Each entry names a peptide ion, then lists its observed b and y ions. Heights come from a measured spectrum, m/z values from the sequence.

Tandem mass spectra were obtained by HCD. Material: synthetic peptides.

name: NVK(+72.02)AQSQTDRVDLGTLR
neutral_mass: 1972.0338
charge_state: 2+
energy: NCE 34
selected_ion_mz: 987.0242
mz: [175.119, 214.119, 414.235, 446.272, 465.280, 485.272, 559.356, 680.863, 929.553, 1414.692]
intensity: [40, 6, 22, 9, 25, 9, 100, 7, 17, 68]
label: ["y1", "b2", "b3", "y4", "y8(2+)", "b4", "y5", "y12(2+)", "y8", "b12"]

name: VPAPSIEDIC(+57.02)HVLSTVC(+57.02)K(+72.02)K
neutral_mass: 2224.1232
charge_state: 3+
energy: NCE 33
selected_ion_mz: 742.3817
mz: [147.113, 197.128, 268.166, 347.229, 365.218, 652.328, 766.384, 809.404, 922.488, 979.490, 1082.519, 1531.761]
intensity: [26, 100, 46, 50, 4, 4, 16, 16, 13, 13, 3, 8]
label: ["y1", "b2", "b3", "y2", "b4", "y10(2+)", "y12(2+)", "b8", "b9", "y16(2+)", "b10", "y12"]

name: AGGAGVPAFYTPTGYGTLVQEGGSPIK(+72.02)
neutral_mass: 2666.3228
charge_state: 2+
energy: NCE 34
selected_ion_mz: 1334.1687
mz: [186.087, 314.146, 413.214, 759.388, 986.515, 1675.854]
intensity: [26, 68, 27, 31, 45, 100]
label: ["b3", "b5", "b6", "y7", "y9", "y16"]

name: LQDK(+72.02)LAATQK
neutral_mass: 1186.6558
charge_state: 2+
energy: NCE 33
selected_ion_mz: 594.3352
mz: [147.113, 242.150, 275.171, 357.177, 376.219, 416.250, 447.256, 518.293, 537.793, 557.293, 631.377, 670.377, 741.414, 812.451, 831.493, 946.520, 1074.579]
intensity: [23, 37, 11, 12, 33, 2, 29, 52, 4, 8, 38, 2, 2, 2, 24, 100, 9]
label: ["y1", "b2", "y2", "b3", "y3", "y7(2+)", "y4", "y5", "y9(2+)", "b4", "y6", "b5", "b6", "b7", "y7", "y8", "y9"]

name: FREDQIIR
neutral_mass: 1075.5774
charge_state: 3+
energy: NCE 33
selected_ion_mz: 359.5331
mz: [175.119, 217.113, 274.627, 288.203, 304.177, 401.287, 433.219, 465.262, 529.346, 548.246, 676.305]
intensity: [98, 1, 4, 100, 18, 34, 6, 3, 2, 51, 19]
label: ["y1", "b3(2+)", "b4(2+)", "y2", "b2", "y3", "b3", "y7(2+)", "y4", "b4", "b5"]

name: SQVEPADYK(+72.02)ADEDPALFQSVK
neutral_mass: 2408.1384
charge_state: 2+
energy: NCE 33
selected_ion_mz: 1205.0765
mz: [147.113, 216.098, 246.181, 315.166, 333.213, 444.209, 461.272, 608.340, 612.299, 721.424, 792.461, 889.514, 890.389, 983.476, 1004.541, 1047.997, 1090.505, 1133.584, 1161.560, 1248.611, 1319.648, 1519.764, 1682.827, 1797.854, 1868.891, 1965.944]
intensity: [8, 83, 3, 38, 14, 14, 14, 35, 3, 15, 3, 100, 2, 13, 15, 2, 2, 15, 2, 27, 42, 17, 11, 4, 3, 11]
label: ["y1", "b2", "y2", "b3", "y3", "b4", "y4", "y5", "b6", "y6", "y7", "y8", "b8", "y17(2+)", "y9", "y18(2+)", "b9", "y10", "y20(2+)", "y11", "y12", "y13", "y14", "y15", "y16", "y17"]

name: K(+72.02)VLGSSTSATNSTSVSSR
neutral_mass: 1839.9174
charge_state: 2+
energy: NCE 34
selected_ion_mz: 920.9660
mz: [175.119, 262.151, 300.192, 349.183, 413.276, 448.251, 470.297, 535.283, 557.329, 636.331, 723.363, 837.406, 903.478, 938.454, 1009.491, 1096.523, 1197.571, 1284.603, 1371.635, 1428.656, 1541.740, 1640.809]
intensity: [16, 7, 78, 29, 31, 9, 4, 19, 2, 14, 20, 27, 2, 45, 35, 54, 36, 47, 37, 100, 90, 7]
label: ["y1", "y2", "b2", "y3", "b3", "y4", "b4", "y5", "b5", "y6", "y7", "y8", "b9", "y9", "y10", "y11", "y12", "y13", "y14", "y15", "y16", "y17"]

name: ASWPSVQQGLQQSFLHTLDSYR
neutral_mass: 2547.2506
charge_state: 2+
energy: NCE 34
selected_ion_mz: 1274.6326
mz: [175.119, 338.182, 345.156, 425.214, 540.241, 653.325, 754.373, 891.432, 1004.516, 1102.558, 1151.584, 1195.598, 1238.616, 1366.675, 1494.734, 1607.818, 1664.839, 1792.898, 1920.956]
intensity: [35, 8, 10, 100, 24, 25, 68, 92, 44, 36, 26, 8, 42, 32, 38, 12, 54, 22, 13]
label: ["y1", "y2", "b3", "y3", "y4", "y5", "y6", "y7", "y8", "y19(2+)", "y9", "y20(2+)", "y10", "y11", "y12", "y13", "y14", "y15", "y16"]

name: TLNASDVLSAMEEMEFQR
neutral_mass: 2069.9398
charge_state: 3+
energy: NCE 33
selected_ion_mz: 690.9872
mz: [175.119, 215.139, 303.178, 329.182, 400.219, 450.246, 487.251, 579.289, 602.278, 701.346, 710.329, 814.430, 839.372, 968.414, 1099.455, 1170.492, 1257.524, 1370.608]
intensity: [63, 35, 17, 15, 10, 56, 6, 54, 22, 27, 76, 6, 92, 100, 66, 30, 43, 16]
label: ["y1", "b2", "y2", "b3", "b4", "y3", "b5", "y4", "b6", "b7", "y5", "b8", "y6", "y7", "y8", "y9", "y10", "y11"]

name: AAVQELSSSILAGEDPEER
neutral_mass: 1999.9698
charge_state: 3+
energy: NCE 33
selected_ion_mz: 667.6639
mz: [143.081, 175.119, 242.150, 265.632, 304.162, 370.208, 499.251, 530.257, 612.335, 645.284, 699.367, 774.326, 831.348, 873.431, 902.385, 1015.469]
intensity: [4, 39, 7, 4, 14, 5, 9, 100, 13, 16, 11, 6, 70, 4, 59, 22]
label: ["b2", "y1", "b3", "y4(2+)", "y2", "b4", "b5", "y4", "b6", "y5", "b7", "y6", "y7", "b9", "y8", "y9"]